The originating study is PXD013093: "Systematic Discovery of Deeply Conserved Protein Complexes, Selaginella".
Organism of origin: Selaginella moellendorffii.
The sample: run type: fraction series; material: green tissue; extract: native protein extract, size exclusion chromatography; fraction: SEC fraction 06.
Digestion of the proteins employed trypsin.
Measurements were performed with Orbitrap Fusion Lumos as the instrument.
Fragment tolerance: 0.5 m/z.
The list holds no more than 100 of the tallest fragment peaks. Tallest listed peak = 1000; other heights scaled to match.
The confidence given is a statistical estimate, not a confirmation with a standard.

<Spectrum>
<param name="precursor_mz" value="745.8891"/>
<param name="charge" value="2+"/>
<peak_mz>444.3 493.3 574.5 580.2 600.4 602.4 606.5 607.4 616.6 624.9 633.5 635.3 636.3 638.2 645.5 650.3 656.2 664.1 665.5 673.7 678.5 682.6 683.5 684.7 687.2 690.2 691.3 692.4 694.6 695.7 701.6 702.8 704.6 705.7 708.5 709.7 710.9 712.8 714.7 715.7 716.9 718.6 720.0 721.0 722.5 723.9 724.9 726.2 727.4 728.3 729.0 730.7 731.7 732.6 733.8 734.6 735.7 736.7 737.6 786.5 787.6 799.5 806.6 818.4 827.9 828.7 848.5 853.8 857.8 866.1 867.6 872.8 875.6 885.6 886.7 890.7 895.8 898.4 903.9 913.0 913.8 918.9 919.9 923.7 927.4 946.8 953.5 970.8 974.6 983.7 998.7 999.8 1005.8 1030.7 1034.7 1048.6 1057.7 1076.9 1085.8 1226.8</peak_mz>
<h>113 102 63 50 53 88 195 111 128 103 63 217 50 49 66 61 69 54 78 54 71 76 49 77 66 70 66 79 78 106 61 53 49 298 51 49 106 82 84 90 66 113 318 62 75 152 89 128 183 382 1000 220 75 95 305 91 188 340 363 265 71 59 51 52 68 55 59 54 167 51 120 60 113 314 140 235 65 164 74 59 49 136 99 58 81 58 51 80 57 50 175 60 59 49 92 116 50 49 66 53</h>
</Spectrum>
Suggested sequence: LADASSAGLVITASAGS (90%)
Calculated monoisotopic mass: 1489.7624 Da; Matched intensity: 18%; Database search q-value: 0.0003; Protein: MPN domain-containing protein (SELMODRAFT_174670, D8RVI1); Protein's organism: Selaginella moellendorffii; Precursor neutral mass: 1489.764 Da
Fragment assignments:
493.3 → y6
606.5 → y7
616.6 → b7
736.7 → prec-H2O++
786.5 → b9
787.6 → b9 isotope
867.6 → b10-H2O
875.6 → y10
885.6 → b10
886.7 → b10 isotope
998.7 → b11
999.8 → b11 isotope